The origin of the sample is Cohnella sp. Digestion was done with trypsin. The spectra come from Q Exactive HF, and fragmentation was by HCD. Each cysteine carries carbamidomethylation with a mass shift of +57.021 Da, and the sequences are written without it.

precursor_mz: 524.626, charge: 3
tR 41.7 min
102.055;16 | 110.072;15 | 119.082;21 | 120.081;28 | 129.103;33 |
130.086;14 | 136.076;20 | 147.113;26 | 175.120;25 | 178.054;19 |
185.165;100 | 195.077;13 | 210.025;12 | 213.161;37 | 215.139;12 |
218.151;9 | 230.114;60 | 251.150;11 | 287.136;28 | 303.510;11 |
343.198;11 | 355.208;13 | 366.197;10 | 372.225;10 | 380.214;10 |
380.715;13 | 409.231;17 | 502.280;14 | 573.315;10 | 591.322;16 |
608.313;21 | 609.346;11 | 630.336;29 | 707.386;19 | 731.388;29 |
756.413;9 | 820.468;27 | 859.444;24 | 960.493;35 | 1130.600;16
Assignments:
mz,ion
110.072,imm H
120.081,imm F
129.103,y1-H2O
130.086,y1-NH3
147.113,y1
185.165,a2
213.161,b2
215.139,internal IT
218.151,y2
230.114,internal TQ
287.136,internal TQG
343.198,internal ITQ
355.208,y3
366.197,y7++
502.280,y4
573.315,y5
630.336,y6
731.388,y7
859.444,y9
960.493,y10
1130.600,y12
Rank 1: VITQGITGATGAFHAK (confidence 0.99)
Mods: none | Elemental formula: C70H114N20O21 | Bond coverage: 11 of 15 | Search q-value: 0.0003 | Protein: Succinate--CoA ligase [ADP-forming] subunit alpha (sucD, A0ABT6THC8) | Order not shown by the fragments: V1-I2, T3-Q4, G5-I6, G8-A9